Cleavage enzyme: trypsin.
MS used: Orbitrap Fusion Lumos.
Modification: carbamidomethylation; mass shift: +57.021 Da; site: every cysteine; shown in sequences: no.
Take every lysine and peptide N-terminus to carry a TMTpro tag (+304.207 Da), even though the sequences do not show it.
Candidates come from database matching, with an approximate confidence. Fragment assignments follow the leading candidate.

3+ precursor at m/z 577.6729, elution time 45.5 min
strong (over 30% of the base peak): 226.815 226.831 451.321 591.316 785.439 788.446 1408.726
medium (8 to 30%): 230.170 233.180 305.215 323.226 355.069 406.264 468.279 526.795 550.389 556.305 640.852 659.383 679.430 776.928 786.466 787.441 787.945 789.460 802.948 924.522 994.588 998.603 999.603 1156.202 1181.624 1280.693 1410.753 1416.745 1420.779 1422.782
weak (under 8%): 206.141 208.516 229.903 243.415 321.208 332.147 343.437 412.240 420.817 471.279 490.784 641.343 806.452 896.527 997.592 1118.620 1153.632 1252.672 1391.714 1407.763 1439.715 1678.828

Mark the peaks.
- y1 +K, 451.321
- y2 +V, 550.389
- y3 +E, 679.430
- b5²⁺, 412.240
- b6 +T, 924.522
- b7²⁺ +Q, 526.795
- b8 +E, 1181.624
- b8²⁺, 591.316
- b9 +V, 1280.693
- b9²⁺, 640.852
- b4-NH3, 659.383
- b5-NH3, 806.452
- a6, 896.527
- a8, 1153.632
- intact tag, 305.215

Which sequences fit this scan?
RGSAFTQEVK
How sure: 0.99

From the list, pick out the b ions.
b5, b6, b7, b8 and b9.

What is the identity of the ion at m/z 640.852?
mz=640.852; ion=b9²⁺; description=the first 9 residues (RGSAFTQEV), charge 2+

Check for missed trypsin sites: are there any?
It contains 1, located after R1.

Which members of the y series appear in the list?
y1, y2 and y3.